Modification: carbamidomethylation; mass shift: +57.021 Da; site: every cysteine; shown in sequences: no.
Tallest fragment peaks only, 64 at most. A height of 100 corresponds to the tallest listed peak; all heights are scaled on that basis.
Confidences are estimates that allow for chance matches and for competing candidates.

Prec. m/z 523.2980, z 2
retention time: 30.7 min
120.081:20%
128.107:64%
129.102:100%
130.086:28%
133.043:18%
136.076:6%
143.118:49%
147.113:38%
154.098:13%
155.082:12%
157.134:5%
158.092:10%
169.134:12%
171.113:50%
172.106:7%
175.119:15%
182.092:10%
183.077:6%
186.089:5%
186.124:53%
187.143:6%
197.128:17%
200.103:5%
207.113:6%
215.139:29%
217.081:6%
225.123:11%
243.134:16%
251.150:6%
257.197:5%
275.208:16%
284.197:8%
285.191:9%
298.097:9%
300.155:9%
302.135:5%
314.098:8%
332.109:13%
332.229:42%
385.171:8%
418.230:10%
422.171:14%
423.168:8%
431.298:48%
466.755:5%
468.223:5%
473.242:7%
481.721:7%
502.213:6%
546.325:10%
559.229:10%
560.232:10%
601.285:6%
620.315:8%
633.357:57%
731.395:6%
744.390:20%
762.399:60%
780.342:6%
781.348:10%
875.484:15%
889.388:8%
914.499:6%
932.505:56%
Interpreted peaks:
- 147.113: y1
- 275.208: y2
- 332.229: y3
- 431.298: y4
- 546.325: y5
- 633.357: y6
- 762.399: y7
- 875.484: y8
- 932.505: y9
- 466.755: y9++
- 171.113: b2
- 284.197: b3
- 129.102: y1-H2O
- 130.086: y1-NH3
- 257.197: y2-H2O
- 744.390: y7-H2O
- 914.499: y9-H2O
- 143.118: a2
- 186.124: internal-GK
- 215.139: internal-LE-CO
- 217.081: internal-ES
- 225.123: internal-LE-H2O
- 243.134: internal-LE
- 285.191: internal-VGK
- 300.155: internal-GLE
- 302.135: internal-SDV
- 314.098: internal-ESD-H2O
- 332.109: internal-ESD
First choice: LGLESDVGKK [very high, 99%]
Modified residues: none
Explained intensity: 67%
Bond coverage: 9 of 9
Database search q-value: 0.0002
Species: Treponema denticola
Observed mass: 1044.581 Da
Order taken from the database: none

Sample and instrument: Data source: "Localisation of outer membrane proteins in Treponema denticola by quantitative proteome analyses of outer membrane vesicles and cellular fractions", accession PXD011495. The sample material stems from Treponema denticola ATCC 35405. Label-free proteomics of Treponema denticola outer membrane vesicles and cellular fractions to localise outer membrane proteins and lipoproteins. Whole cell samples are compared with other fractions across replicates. Cleavage enzyme: trypsin. Instrument | Q Exactive.